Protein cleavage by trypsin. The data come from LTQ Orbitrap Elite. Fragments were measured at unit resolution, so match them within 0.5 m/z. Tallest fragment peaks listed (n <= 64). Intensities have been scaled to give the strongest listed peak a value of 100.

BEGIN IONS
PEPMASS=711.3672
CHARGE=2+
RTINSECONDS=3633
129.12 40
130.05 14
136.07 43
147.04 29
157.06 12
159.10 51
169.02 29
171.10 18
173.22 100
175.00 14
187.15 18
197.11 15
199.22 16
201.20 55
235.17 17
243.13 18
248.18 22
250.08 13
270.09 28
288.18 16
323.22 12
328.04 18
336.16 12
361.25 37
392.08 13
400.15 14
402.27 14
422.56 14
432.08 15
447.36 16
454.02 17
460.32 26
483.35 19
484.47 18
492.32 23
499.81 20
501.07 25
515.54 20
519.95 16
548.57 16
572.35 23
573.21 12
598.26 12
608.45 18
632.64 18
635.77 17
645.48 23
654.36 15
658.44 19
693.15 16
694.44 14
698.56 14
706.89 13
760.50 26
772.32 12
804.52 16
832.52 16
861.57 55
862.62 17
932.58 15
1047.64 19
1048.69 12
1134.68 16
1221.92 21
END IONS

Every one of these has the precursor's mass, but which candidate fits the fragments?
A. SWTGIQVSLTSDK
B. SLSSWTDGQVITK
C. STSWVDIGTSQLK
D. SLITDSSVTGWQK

(B)
In terms of matched b and y ions, the counts are 4 for A, 13 for B, 2 for C and 3 for D.

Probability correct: 0.99
Peak assignments: y1-H2O at 129.12; y1 at 147.04; imm(W) at 159.10; a2 at 173.22; b2 at 201.20; y2 at 248.18; b3 at 288.18; y6++ at 323.22; y3 at 361.25; y4 at 460.32; y6 at 645.48; y7 at 760.50; y8 at 861.57; y8 isotope at 862.62; y9 at 1047.64; y9 isotope at 1048.69; y10 at 1134.68